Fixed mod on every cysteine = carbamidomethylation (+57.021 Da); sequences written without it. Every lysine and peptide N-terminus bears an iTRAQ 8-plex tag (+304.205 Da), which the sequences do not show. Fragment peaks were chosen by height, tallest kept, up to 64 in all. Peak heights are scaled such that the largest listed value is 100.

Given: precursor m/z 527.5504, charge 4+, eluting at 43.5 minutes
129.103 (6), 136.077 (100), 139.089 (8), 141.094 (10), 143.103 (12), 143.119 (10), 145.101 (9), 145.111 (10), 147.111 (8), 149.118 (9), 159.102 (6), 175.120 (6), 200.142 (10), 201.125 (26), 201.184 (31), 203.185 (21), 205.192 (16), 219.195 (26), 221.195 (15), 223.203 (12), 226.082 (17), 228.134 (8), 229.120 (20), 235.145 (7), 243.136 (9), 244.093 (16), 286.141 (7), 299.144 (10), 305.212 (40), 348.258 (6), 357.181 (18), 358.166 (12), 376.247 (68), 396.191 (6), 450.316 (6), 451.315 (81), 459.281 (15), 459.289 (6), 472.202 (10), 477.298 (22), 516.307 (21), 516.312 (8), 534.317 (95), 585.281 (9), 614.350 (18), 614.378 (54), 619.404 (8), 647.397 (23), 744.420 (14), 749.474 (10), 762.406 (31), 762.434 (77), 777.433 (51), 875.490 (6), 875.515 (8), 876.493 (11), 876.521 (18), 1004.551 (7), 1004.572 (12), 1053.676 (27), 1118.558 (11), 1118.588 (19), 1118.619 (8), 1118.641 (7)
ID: ATGIDLENIVYYK, 99%
Calculated monoisotopic mass: 2106.1822 Da | Precursor error: -4.6 ppm | Explained intensity: 60% | Cleavages seen: 12 of 12 | Order taken from the database: none
Fragment matches: imm. Y 136.077, int(EN-H2O) 226.082, int(NI) 228.134, int(EN) 244.093, int(GID) 286.141, intact tag 305.212, a1 348.258, b1 376.247, y1 451.315, b2-H2O 459.289, int(DLEN) 472.202, b2 477.298, b3-H2O 516.307, b3 534.317, y2 614.378, a4 619.404, b4 647.397, b5-H2O 744.420, b5 762.434, y3 777.433, b6 875.515, y4 876.521, b7 1004.551, b8 1118.588

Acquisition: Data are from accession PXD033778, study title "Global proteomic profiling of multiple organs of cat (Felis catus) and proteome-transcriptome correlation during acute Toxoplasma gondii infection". The sample originates from Felis catus. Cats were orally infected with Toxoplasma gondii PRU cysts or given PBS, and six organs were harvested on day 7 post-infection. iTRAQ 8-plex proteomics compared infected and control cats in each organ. The sample: time: 7 days post-infection. Peptides were produced with trypsin as the protease. Data were collected on TripleTOF 5600.